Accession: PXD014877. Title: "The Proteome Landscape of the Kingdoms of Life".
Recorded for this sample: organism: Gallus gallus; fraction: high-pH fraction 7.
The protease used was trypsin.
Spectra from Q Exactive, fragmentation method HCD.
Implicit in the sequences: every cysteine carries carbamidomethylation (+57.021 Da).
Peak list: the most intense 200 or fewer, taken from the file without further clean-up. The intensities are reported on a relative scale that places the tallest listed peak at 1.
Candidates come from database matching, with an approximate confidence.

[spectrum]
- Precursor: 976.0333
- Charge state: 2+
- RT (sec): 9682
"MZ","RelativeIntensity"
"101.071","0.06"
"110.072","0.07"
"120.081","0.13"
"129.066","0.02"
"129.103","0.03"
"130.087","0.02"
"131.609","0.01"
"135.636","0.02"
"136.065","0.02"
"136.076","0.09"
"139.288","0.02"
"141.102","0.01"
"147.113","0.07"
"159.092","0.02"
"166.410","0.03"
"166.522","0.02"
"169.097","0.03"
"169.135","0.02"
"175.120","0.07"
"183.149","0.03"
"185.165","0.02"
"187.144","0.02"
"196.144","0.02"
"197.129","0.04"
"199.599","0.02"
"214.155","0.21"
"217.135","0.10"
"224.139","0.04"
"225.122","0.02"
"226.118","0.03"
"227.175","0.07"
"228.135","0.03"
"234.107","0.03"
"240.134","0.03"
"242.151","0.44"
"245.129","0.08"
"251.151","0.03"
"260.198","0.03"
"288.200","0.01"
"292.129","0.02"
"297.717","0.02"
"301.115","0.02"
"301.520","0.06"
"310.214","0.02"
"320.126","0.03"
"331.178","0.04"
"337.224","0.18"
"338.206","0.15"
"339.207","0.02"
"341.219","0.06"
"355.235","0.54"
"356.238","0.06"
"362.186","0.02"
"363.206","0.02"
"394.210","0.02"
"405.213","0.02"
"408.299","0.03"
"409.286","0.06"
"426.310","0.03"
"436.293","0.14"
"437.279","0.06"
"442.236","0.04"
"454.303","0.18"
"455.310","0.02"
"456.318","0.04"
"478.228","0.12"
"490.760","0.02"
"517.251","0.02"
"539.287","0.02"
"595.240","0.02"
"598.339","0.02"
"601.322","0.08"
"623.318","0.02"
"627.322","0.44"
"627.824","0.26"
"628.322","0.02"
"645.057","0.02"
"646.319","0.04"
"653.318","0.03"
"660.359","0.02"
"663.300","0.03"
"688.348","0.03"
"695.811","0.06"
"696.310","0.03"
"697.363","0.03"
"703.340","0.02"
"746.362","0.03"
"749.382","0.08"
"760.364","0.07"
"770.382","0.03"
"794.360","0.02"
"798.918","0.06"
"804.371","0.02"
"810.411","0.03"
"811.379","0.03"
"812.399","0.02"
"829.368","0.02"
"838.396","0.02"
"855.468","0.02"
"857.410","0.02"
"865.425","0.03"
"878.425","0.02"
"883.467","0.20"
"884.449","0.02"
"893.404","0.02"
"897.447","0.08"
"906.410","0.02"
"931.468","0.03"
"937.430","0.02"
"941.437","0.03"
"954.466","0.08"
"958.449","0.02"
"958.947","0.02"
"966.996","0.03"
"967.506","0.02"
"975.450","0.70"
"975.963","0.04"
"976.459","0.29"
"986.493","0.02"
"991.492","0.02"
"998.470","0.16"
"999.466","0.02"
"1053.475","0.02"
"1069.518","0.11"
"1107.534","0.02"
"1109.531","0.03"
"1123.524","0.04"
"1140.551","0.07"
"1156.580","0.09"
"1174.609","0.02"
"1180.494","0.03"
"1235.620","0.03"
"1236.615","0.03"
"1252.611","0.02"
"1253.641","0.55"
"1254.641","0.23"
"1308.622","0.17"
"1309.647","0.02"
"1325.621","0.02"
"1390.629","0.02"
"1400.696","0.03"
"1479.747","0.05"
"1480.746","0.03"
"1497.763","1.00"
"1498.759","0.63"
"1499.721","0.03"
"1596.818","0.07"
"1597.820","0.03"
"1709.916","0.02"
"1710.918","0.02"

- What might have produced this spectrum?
  QILVPFPPQTAASPDELK
How sure: 99%

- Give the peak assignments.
  101.071: a1
120.081: imm(F)
129.103: y1-18
130.087: y1-17
147.113: y1
169.135: int. VP-28
197.129: int. VP
214.155: a2
217.135: int. PF-28
224.139: b2-18
225.122: b2-17
226.118: int. PQ
227.175: int. IL
242.151: b2
245.129: int. PF
260.198: y2
310.214: int. LVP
337.224: b3-18
338.206: b3-17
339.207: b3-17 isotope
355.235: b3
356.238: b3 isotope
426.310: a4
436.293: b4-18
437.279: b4-17
454.303: b4
455.310: b4 isotope
601.322: y5
627.322: y12^2+
627.824: y12^2+ isotope
628.322: y12^2+ 2nd isotope
688.348: y6
749.382: y14^2+
798.918: y15^2+
855.468: y16^2+
931.468: y9
1156.580: y11
1235.620: y12-18
1236.615: y12-18 isotope
1253.641: y12
1254.641: y12 isotope
1400.696: y13
1479.747: y14-18
1480.746: y14-18 isotope
1497.763: y14
1498.759: y14 isotope
1596.818: y15
1597.820: y15 isotope
1709.916: y16
1710.918: y16 isotope

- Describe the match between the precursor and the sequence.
  Calc. m/z 976.0304, error +3.0 ppm.

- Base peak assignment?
  m/z 1497.763 is due to y14, that is, the last 14 residues (PFPPQTAASPDELK), charge 1+.

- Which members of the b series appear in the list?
  b2, b3 and b4.

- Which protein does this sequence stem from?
  RNA polymerase III subunit E (POLR3E, A0A8V0Z9L9, Gallus gallus), residues 628 to 645.